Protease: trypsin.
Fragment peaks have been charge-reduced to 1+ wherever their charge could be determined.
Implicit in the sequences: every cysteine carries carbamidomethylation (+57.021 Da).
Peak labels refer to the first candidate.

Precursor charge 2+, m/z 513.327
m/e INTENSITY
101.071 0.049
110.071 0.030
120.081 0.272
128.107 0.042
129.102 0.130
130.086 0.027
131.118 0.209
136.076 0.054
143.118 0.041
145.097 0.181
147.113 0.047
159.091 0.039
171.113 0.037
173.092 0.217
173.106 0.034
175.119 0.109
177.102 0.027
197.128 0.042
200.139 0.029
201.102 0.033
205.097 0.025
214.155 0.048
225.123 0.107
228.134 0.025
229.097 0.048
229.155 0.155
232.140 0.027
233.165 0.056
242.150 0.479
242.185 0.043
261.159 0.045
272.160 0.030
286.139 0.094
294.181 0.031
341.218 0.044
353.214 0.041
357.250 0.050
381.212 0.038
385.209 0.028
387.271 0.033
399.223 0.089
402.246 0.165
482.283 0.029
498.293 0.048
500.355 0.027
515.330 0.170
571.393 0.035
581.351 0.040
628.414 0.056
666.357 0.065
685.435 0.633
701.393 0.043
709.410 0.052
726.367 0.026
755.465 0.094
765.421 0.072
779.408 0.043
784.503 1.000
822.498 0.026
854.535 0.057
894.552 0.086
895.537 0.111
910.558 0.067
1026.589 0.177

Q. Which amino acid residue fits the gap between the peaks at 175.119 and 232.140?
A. The interval measures 57.021 and matches glycine (G), residue mass 57.021.

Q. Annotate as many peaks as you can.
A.
784.503 y8
685.435 y7
242.150 b2
515.330 y5
402.246 y4
895.537 y9-NH3
175.119 y1
225.123 b2-NH3
628.414 y6
101.071 imm(Q)
214.155 a2
341.218 b3
143.118 internal GL-CO
381.212 b4-NH3
171.113 internal GL
200.139 internal QV-CO
232.140 y2
228.134 internal QV

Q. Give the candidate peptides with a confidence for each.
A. LQVGLLGLGR
Match confidence: 0.99

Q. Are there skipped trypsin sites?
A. No site was missed.

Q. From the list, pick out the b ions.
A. b2 and b3.

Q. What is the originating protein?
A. Uncharacterized protein LOC104215768 (LOC104215768, A0A1U7V744, Nicotiana sylvestris), residues 217 to 226 (not unique: other genes encoding it, 2).